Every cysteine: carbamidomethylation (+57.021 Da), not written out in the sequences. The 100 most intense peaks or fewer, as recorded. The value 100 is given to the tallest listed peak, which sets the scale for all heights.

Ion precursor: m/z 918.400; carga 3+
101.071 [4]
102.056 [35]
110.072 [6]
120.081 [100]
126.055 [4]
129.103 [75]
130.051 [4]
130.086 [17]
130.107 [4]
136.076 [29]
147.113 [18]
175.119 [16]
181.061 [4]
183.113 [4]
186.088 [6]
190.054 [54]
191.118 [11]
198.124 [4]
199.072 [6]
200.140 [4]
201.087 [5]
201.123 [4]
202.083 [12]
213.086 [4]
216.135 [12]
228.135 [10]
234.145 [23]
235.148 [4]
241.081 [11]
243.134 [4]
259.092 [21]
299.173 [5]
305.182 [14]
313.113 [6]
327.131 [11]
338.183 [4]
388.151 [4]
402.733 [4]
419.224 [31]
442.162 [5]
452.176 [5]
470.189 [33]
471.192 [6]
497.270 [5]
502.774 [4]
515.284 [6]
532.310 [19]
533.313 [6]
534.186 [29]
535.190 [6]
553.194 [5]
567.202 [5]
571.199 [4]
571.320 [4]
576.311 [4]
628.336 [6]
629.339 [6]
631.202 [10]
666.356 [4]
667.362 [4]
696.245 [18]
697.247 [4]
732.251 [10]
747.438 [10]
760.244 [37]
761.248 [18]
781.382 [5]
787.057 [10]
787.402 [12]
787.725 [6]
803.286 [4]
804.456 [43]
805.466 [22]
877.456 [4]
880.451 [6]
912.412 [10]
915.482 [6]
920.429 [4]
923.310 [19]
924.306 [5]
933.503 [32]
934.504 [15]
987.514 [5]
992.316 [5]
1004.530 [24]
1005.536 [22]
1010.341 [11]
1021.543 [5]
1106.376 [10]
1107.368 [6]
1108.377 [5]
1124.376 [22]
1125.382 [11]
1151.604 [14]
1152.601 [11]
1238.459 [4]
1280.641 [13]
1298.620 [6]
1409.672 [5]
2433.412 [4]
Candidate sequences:
  TMEDM(+15.99)NEYSNIEEFAEGSKINASK	probable
  TM(+15.99)EDMNEYSNIEEFAEGSKINASK	outside chance
Same sequence; the site is what is uncertain.
PTMs: oxidation on M5
Chemical formula: C114H177N29O46S2
Calculated monoisotopic mass: 2752.1844 Da
Share of listed intensity explained: 51%
Bond coverage: 11 of 23
Protein match: Heterogeneous nuclear ribonucleoprotein D-like (HNRNPDL, O14979)
Taxon: Homo sapiens
Stretches of unproven order: T1-E12, S18-K19
Annotated peaks (top candidate): 102.056 [immonium E]; 120.081 [immonium F]; 129.103 [y1-H2O]; 130.086 [y1-NH3]; 130.107 [y1-H2O M+1]; 136.076 [immonium Y]; 147.113 [y1]; 216.135 [y2-H2O]; 234.145 [y2]; 235.148 [y2 M+1]; 299.173 [INA internal]; 305.182 [y3]; 402.733 [y8 2+]; 419.224 [y4]; 502.774 [y10 2+]; 515.284 [y5-NH3]; 532.310 [y5]; 533.313 [y5 M+1]; 576.311 [y11 2+]; 747.438 [y7]; 803.286 [b7-CH4SO]; 804.456 [y8]; 805.466 [y8 M+1]; 912.412 [precursor-H2O 3+]; 915.482 [y9-H2O]; 933.503 [y9]; 934.504 [y9 M+1]; 987.514 [y10-NH3]; 1004.530 [y10]; 1005.536 [y10 M+1]; 1151.604 [y11]; 1152.601 [y11 M+1]; 1280.641 [y12]

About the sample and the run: The origin of the sample is Homo sapiens. Sample details: material: peripheral blood mononuclear cells; treatment: inflammatory stimulation; extract: nuclear proteins; method: Q Exactive LC-MS/MS. How were the ions fragmented? By HCD.